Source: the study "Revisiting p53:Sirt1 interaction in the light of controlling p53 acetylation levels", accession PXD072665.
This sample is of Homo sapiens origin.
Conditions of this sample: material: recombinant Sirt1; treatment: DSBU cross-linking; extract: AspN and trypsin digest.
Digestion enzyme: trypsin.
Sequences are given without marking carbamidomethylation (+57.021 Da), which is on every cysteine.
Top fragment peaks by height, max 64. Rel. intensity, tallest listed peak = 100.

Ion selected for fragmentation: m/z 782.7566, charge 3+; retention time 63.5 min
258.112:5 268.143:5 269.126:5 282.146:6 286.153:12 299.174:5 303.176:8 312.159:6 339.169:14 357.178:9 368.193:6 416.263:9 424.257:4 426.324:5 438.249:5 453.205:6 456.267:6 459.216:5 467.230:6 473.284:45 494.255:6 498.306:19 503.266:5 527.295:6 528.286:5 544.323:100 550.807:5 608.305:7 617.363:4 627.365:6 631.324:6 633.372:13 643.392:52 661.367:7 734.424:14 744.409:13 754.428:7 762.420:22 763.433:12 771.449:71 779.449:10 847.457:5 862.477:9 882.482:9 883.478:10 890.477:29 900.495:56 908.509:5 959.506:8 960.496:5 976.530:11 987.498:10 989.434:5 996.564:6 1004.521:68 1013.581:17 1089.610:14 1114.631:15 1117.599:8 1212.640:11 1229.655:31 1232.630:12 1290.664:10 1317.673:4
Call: LLRN(+0.98)YTQNIDTLEQVAGIQR
Estimated confidence: 95%
Other possibilities: nothing close
Modified residues: deamidation on N4
Elemental formula: C101H168N30O34
Matched intensity: 83%
Source protein: NAD-dependent protein deacetylase sirtuin-1 (SIRT1, Q96EB6)
Protein positions: 339-358
Organism: Homo sapiens
What each peak is: 258.112 = int(EQ), 286.153 = y2-NH3, 299.174 = int(QVA), 303.176 = y2, 339.169 = int(EQV-H2O), 357.178 = int(EQV), 416.263 = y3, 473.284 = y4, 494.255 = b8-NH3^2+, 498.306 = b4, 527.295 = y5-NH3, 544.323 = y5, 608.305 = b10-NH3^2+, 633.372 = a5, 643.392 = y6, 661.367 = b5, 734.424 = a6, 744.409 = b6-H2O, 754.428 = y7-NH3, 762.420 = b6, 771.449 = y7, 862.477 = a7, 882.482 = y8-H2O, 883.478 = y8-NH3, 890.477 = b7, 900.495 = y8, 976.530 = a8, 987.498 = b8-NH3, 996.564 = y9-NH3, 1004.521 = b8, 1013.581 = y9, 1089.610 = a9, 1114.631 = y10, 1117.599 = b9, 1212.640 = y11-NH3, 1229.655 = y11, 1232.630 = b10